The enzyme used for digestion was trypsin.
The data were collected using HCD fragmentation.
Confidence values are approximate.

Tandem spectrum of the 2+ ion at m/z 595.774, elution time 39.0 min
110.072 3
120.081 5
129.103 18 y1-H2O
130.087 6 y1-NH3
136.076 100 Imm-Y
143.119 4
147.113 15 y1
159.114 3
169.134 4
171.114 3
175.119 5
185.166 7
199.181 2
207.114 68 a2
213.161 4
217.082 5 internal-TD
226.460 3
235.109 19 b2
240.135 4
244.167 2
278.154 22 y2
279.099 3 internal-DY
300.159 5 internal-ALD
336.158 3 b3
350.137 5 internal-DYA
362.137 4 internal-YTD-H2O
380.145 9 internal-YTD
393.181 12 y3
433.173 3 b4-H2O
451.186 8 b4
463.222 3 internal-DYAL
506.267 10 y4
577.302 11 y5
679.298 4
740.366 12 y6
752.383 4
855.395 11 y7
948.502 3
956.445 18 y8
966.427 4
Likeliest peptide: AYTDYALDMK [99%]
Share of listed intensity explained: 85% | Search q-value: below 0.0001 | Neutral mass: 1189.533 Da | Stretches of unproven order: A1-Y2